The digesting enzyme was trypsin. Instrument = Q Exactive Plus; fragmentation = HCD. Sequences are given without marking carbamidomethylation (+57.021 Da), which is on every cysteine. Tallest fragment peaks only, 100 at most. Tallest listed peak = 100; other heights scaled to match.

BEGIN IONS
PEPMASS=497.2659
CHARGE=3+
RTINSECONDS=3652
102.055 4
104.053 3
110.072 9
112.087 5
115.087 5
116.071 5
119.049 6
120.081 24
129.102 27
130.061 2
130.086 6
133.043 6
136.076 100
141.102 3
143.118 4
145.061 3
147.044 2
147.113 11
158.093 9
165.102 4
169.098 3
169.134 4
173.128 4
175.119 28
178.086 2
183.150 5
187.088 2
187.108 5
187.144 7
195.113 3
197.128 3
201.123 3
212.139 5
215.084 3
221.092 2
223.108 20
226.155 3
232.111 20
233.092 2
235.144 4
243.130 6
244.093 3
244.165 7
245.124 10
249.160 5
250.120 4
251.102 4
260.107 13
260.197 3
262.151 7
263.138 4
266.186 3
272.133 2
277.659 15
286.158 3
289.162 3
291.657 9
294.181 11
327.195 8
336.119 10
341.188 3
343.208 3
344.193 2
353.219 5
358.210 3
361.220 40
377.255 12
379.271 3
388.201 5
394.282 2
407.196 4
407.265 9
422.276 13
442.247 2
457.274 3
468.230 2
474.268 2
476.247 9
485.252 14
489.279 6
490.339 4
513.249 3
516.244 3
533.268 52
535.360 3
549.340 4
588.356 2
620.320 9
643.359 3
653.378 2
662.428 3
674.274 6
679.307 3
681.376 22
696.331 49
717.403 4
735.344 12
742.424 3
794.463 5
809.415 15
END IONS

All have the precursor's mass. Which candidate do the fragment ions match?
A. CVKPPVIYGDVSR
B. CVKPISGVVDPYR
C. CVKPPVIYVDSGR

A, peptide CVKPPVIYGDVSR. Ion types: b and y; matched: 15 for A, 5 for B and 12 for C.

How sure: 99%
Annotated peaks: 112.087 imm R-NH3 | 133.043 a(1) | 136.076 imm Y | 158.093 y(1)-NH3 | 169.098 int. VS-H2O | 169.134 int. PV-CO | 175.119 y(1) | 187.108 int. VS | 195.113 int. PP | 197.128 int. PV | 221.092 int. YG | 226.155 int. KP | 232.111 a(2) | 243.130 b(4)++ | 245.124 y(2)-NH3 | 260.107 b(2) | 262.151 y(2) | 291.657 b(5)++ | 294.181 int. PPV | 336.119 int. YGD | 341.188 b(6)++ | 343.208 y(3)-H2O | 344.193 y(3)-NH3 | 361.220 y(3) | 388.201 b(3) | 407.265 int. PPVI | 422.276 int. VKPP | 468.230 b(4)-NH3 | 476.247 y(4) | 485.252 b(4) | 516.244 y(5)-NH3 | 533.268 y(5) | 653.378 a(6) | 679.307 y(6)-NH3 | 681.376 b(6) | 696.331 y(6) | 794.463 b(7) | 809.415 y(7)